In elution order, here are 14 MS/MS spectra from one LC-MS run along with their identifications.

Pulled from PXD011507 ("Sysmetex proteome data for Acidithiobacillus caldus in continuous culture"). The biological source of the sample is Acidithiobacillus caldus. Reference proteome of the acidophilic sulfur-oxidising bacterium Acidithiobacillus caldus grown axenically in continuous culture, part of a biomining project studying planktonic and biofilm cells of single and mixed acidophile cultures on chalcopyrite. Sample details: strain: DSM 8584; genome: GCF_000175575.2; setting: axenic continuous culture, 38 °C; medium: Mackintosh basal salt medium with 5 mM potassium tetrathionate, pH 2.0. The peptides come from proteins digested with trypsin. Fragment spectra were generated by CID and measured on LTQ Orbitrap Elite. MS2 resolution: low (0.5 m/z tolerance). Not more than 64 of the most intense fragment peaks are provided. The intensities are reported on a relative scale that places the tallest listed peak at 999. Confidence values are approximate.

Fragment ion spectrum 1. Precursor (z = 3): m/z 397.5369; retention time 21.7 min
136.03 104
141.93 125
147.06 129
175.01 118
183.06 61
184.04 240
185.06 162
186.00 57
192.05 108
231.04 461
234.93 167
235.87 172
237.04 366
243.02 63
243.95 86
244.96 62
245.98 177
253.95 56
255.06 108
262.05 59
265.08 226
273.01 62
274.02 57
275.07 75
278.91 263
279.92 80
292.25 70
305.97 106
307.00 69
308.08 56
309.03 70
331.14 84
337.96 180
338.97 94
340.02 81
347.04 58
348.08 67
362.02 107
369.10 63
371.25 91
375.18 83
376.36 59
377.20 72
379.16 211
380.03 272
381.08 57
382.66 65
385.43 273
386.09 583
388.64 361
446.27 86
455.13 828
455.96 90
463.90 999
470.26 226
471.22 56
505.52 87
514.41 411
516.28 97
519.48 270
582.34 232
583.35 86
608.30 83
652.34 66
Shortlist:
#1 YTQSQIGTHR, probability 95%
Precursor error: +4.1 ppm
Cleavages seen: 5 of 9
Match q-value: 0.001
Organism: Acidithiobacillus caldus
Assignments:
imm. Y 136.03
y1 175.01
a2 237.04
b2 265.08
y5 2+ 292.25
b3-H2O 375.18
y8 2+ 463.90
y4 470.26
y4 iso1 471.22
y9 2+ 514.41
b5 608.30

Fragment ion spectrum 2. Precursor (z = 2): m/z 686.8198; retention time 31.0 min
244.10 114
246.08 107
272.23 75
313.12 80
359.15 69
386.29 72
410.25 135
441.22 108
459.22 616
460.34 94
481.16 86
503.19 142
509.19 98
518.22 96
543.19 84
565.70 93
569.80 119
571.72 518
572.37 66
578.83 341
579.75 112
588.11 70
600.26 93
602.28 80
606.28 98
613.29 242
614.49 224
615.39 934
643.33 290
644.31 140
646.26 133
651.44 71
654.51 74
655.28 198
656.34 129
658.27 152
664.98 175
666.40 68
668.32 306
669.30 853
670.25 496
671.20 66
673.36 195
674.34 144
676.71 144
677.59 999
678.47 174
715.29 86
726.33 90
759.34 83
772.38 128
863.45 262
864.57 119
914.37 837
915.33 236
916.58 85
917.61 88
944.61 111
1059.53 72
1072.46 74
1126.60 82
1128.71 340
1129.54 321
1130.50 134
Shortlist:
#1 HYEIGDYPHNK, probability 90%
Precursor error: +3.1 ppm
Cleavages seen: 4 of 10
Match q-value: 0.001
Organism: Acidithiobacillus caldus
Assignments:
y2-NH3 244.10
b4 543.19
a5 572.37
b5 600.26
y5 658.27
precursor-H2O 2+ 677.59
b6 715.29
y9 1072.46

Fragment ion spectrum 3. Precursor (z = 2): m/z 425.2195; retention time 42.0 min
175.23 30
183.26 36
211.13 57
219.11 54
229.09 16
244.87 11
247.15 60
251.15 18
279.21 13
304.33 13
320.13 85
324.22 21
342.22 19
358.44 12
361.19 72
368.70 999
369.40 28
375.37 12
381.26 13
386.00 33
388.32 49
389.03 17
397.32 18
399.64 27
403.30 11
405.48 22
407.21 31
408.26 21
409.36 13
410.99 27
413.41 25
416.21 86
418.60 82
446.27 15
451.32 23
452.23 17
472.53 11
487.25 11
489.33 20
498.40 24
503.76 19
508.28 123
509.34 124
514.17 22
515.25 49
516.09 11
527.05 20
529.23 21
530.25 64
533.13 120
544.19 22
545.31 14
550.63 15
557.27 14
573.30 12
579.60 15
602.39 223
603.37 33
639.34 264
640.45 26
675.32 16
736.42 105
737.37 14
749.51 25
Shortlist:
#1 LPMFGER, probability 99%
Precursor error: +3.5 ppm
Cleavages seen: 5 of 6
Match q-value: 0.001
Organism: Acidithiobacillus caldus
Assignments:
y1 175.23
a2 183.26
b2 211.13
y5 2+ 320.13
b3-H2O 324.22
y3 361.19
y6 2+ 368.70
precursor-H2O 2+ 416.21
b4 489.33
y4 508.28
y5 639.34
y5 iso1 640.45
y6 736.42
y6 iso1 737.37

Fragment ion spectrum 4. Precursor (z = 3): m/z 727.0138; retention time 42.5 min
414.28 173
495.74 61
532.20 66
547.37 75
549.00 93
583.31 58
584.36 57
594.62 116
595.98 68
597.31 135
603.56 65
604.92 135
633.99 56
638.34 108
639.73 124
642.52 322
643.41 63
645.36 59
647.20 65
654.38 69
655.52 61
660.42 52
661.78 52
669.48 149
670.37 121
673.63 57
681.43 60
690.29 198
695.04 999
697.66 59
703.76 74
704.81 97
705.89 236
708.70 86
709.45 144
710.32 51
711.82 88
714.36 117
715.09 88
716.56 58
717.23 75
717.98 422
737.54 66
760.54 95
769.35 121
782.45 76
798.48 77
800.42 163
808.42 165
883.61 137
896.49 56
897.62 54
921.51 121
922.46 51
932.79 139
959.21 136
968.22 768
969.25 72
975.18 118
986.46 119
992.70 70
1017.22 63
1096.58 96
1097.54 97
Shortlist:
#1 IMAGEDRQYEGEASPMPGLK, probability 90%
Precursor error: +5.1 ppm
Cleavages seen: 7 of 19
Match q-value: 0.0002
Organism: Acidithiobacillus caldus
Assignments:
y4 414.28
b10 2+ 597.31
y6 642.52
y6 iso1 643.41
b12 2+ 690.29
y13-H2O 2+ 695.04
y13 2+ 703.76
b14-H2O 2+ 760.54
b14 2+ 769.35
y8 800.42
b16 2+ 883.61
y17 2+ 932.79
y18 2+ 968.22
y10 986.46

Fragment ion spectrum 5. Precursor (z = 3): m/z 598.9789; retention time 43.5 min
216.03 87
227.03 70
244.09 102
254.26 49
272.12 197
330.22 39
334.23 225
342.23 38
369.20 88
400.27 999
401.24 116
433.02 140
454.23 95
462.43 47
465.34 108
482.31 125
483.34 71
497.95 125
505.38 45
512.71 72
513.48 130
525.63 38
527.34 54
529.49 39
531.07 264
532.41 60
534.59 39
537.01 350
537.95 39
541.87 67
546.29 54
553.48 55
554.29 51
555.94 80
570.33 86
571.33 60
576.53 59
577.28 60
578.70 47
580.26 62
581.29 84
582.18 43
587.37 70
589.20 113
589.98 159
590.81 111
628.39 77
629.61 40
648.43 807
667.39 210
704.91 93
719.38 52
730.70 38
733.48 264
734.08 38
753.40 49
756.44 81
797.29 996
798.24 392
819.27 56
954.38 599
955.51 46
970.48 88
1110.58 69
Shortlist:
#1 EAEGLDRPPYPGPLGAR, probability 99%
Precursor error: +4.9 ppm
Cleavages seen: 6 of 16
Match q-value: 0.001
Assignments:
b3 330.22
y7 2+ 334.23
b4-H2O 369.20
b5-H2O 482.31
y10 2+ 512.71
b10-H2O 2+ or y16 3+ 555.94
y6 570.33
y12 2+ 648.43
y7 667.39
y13 2+ 704.91
y14 2+ 733.48
b7-H2O 753.40
b10-H2O 1110.58

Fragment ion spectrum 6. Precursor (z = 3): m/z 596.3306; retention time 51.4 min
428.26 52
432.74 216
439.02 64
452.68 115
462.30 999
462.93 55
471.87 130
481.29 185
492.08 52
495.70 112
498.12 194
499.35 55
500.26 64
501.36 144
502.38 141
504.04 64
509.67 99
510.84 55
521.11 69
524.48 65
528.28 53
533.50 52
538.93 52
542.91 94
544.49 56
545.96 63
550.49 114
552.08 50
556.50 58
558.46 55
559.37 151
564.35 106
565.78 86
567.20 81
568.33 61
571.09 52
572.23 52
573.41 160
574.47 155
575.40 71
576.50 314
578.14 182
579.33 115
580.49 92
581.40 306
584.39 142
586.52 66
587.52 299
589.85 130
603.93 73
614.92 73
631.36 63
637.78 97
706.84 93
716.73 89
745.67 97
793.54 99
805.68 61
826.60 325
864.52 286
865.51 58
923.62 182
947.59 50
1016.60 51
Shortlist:
#1 DRPLVPDAPPAVPSLDK, probability 99%
Precursor error: +4.2 ppm
Cleavages seen: 7 of 16
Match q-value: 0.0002
Organism: Acidithiobacillus caldus
Assignments:
b8 2+ 432.74
y4 462.30
b9 2+ 481.29
y10 2+ 498.12
y5 559.37
b5-NH3 564.35
b5 581.40
y12 2+ 603.93
b12 2+ 614.92
b14 2+ 706.84
b7 793.54
y8 826.60
b8 864.52
b8 iso1 865.51
y9 923.62

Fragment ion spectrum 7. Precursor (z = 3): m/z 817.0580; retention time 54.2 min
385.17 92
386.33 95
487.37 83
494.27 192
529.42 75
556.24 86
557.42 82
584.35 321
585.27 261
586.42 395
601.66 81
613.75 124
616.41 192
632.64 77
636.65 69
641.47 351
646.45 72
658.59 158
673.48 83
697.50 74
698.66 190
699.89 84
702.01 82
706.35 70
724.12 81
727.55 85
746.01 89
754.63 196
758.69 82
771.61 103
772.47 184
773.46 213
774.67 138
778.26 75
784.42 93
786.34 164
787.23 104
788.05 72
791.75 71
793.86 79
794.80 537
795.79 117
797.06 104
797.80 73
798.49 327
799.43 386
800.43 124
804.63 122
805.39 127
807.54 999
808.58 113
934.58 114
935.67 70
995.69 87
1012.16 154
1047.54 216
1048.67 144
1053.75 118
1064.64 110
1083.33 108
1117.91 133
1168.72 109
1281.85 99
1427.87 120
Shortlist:
#1 INHFLNNAEDPSETLDLSYEK, probability 90%
Precursor error: +3.1 ppm
Cleavages seen: 3 of 20
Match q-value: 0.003
Organism: Acidithiobacillus caldus
Assignments:
b4-H2O 494.27
y11 2+ 641.47
b14 2+ 791.75
y14 2+ 798.49
y20 2+ or b10 1168.72

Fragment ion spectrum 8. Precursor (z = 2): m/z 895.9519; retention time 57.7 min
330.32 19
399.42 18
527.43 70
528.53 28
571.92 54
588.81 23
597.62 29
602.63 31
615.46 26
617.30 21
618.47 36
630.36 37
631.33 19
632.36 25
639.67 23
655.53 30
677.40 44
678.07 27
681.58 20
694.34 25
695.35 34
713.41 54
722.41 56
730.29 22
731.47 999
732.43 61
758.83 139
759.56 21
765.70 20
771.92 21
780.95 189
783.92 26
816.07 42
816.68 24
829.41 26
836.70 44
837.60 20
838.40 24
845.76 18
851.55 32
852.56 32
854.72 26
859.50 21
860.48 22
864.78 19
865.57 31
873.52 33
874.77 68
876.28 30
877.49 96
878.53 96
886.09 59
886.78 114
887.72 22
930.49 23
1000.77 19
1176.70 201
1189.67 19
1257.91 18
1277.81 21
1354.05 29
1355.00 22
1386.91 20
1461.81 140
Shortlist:
#1 MVVPSTPQDAYWQLR, probability 99%
Precursor error: +4.0 ppm
Cleavages seen: 7 of 14
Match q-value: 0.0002
Assignments:
b3 330.32
b6-H2O 597.62
y4 602.63
b6 615.46
y10 2+ 639.67
y12 2+ 731.47
y5 765.70
y13 2+ 780.95
y6 836.70
y6 iso1 837.60
precursor-H2O 2+ 886.78
y9 1176.70
b11 1189.67
y10 1277.81
y12 1461.81

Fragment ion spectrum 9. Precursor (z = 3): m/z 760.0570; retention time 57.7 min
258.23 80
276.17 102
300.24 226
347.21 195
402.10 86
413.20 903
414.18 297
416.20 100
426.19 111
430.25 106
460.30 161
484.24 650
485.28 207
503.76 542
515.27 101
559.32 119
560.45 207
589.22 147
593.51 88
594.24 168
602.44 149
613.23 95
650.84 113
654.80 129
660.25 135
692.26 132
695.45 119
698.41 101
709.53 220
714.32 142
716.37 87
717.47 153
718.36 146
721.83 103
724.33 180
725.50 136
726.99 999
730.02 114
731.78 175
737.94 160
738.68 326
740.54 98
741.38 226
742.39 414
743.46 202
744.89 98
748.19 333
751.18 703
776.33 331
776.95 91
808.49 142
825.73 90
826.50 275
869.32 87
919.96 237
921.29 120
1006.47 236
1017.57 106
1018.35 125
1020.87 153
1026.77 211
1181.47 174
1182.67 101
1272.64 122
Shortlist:
#1 IINVTSVVGSMGNPGQSNYAAAK, probability 99%
Precursor error: +3.0 ppm
Cleavages seen: 10 of 22
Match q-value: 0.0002
Organism: Acidithiobacillus caldus
Assignments:
y10 2+ 503.76
y12 2+ 589.22
y13 2+ 654.80
y14 2+ 698.41
y7 724.33
y15 2+ 726.99
y16 2+ 776.33
b8-H2O 808.49
y17 2+ 825.73
b8 826.50
y18 2+ or b18-H2O 2+ 869.32
y19 2+ 919.96
y10 1006.47
y21 2+ 1026.77
b13 1272.64

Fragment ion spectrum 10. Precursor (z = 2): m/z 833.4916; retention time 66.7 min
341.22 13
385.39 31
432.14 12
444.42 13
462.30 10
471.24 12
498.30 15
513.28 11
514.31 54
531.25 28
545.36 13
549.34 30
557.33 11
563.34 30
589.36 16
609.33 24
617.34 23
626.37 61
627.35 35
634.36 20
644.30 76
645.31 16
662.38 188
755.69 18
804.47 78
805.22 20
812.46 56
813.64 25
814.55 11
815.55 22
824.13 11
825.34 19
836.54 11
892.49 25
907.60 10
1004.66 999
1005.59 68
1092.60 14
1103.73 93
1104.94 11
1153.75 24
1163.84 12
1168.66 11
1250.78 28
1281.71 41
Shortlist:
#1 LSSQFVPAPGLALPIR, probability 90%
Precursor error: +4.4 ppm
Cleavages seen: 5 of 15
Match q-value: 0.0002
Assignments:
y3 385.39
b5 563.34
y12 2+ 626.37
b6-H2O 644.30
b6 662.38
b8-H2O 812.46
b8-H2O iso1 813.64
y10 1004.66
y10 iso1 1005.59
y11 1103.73
b12 1168.66
y12 1250.78
b13 1281.71

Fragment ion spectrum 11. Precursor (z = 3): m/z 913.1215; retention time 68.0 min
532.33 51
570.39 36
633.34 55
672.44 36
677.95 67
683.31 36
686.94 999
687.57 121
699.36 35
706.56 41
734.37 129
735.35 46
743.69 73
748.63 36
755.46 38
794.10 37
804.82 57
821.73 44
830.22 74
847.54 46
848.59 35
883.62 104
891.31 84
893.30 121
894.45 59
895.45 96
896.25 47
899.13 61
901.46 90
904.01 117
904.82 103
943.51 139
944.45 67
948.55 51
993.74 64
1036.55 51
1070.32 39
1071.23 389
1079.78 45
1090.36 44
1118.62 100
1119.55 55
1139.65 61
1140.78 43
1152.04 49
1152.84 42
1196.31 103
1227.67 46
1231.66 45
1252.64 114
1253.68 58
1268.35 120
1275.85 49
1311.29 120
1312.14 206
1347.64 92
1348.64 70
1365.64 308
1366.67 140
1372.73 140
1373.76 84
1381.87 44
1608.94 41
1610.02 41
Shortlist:
#1 STATESMTNLSELPPVMTLTTNAAEK, probability 90%
Precursor error: +8.4 ppm
Cleavages seen: 9 of 25
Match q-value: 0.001
Organism: Acidithiobacillus caldus
Assignments:
y5 532.33
y6 633.34
b13 2+ 683.31
y13 2+ 686.94
y7 734.37
y7 iso1 735.35
y14 2+ 743.69
y8 847.54
b17 2+ or a9 895.45
y9 948.55
b10 1036.55
b23 2+ 1196.31
b12 1252.64
b12 iso1 1253.68
b13-H2O 1347.64
b13 1365.64
b13 iso1 1366.67
y13 1372.73
y13 iso1 1373.76

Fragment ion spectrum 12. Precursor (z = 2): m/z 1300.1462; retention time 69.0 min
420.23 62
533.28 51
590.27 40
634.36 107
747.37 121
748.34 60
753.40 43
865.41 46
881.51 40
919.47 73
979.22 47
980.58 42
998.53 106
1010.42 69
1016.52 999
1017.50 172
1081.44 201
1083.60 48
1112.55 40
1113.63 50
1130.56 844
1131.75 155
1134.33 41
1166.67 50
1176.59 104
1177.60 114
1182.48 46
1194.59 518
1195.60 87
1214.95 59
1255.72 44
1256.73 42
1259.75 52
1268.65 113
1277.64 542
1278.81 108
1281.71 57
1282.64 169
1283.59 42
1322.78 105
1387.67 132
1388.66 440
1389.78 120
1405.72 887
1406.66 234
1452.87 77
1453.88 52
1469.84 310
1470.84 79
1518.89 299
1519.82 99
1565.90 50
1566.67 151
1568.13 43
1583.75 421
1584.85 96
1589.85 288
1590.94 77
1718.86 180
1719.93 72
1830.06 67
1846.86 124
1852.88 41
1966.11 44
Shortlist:
#1 GLYQQYQEAIQFNPGDLTLSEGK, probability 99%
Precursor error: +6.8 ppm
Cleavages seen: 14 of 22
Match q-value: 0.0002
Assignments:
y4 420.23
y5 533.28
b5 590.27
y6 634.36
y7 747.37
y7 iso1 748.34
b6 753.40
b7 881.51
y9 919.47
y10-H2O 998.53
b8 1010.42
y10 1016.52
y10 iso1 1017.50
b9 1081.44
y11-H2O 1112.55
y11-NH3 1113.63
y11 1130.56
y11 iso1 1131.75
a10 1166.67
b10-H2O 1176.59
b10-NH3 1177.60
b10 1194.59
b10 iso1 1195.60
y12-H2O 1259.75
y12 1277.64
y12 iso1 1278.81
b11 1322.78
y13-H2O 1387.67
y13-NH3 1388.66
y13-NH3 iso1 1389.78
y13 1405.72
y13 iso1 1406.66
b12 1469.84
b12 iso1 1470.84
y14 1518.89
y14 iso1 1519.82
b13-NH3 1566.67
b13 1583.75
b13 iso1 1584.85
y15 1589.85
y15 iso1 1590.94
y16 1718.86
y17 1846.86
b16 1852.88
b17 1966.11

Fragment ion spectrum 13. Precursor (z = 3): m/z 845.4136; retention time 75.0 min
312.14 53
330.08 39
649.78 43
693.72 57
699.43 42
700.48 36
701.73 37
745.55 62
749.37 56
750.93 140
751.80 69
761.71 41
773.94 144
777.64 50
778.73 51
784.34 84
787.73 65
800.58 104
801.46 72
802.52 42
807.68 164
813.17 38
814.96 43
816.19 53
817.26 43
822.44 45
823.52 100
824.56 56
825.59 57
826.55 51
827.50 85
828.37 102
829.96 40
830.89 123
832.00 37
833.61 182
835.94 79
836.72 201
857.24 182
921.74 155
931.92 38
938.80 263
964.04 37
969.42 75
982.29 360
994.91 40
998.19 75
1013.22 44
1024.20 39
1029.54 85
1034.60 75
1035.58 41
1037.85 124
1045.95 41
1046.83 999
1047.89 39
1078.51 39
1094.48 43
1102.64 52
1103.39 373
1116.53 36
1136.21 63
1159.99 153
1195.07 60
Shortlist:
#1 DTLLESYVLDSTAAHDLDSLAER, probability 99%
Precursor error: +0.2 ppm
Cleavages seen: 10 of 22
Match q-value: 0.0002
Organism: Acidithiobacillus caldus
Assignments:
b3-H2O 312.14
b3 330.08
y12 2+ 649.78
y14 2+ 750.93
y15 2+ 807.68
b7 822.44
y16 2+ 857.24
y17 2+ 938.80
y18 2+ 982.29
b19 2+ 1024.20
b9 1034.60
b9 iso1 1035.58
y19 2+ 1046.83
y20 2+ 1103.39
y21 2+ 1159.99

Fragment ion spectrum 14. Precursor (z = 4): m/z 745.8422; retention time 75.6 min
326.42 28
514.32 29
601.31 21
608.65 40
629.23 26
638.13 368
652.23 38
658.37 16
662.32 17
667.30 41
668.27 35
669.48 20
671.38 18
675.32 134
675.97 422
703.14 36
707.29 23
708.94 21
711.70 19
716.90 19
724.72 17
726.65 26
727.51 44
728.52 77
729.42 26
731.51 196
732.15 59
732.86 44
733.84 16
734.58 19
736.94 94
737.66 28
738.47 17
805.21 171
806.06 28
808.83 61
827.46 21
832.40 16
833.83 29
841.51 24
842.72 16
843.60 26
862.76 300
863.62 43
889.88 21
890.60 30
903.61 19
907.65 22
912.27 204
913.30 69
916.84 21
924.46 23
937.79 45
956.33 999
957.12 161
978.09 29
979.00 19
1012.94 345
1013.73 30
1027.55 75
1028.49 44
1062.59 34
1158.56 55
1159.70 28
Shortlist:
#1 APTEAELDEAMVDFGAYYAAHLTDHSR, probability 90%
Precursor error: +1.7 ppm
Cleavages seen: 9 of 26
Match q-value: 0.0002
Organism: Acidithiobacillus caldus
Assignments:
y4 514.32
y18 3+ 675.97
y6 728.52
y6 iso1 729.42
y13 2+ 731.51
y14 2+ 805.21
b8 827.46
y15 2+ 862.76
y16 2+ 912.27
b9 956.33
y18 2+ 1012.94
b10 1027.55
b10 iso1 1028.49
b11 1158.56
b11 iso1 1159.70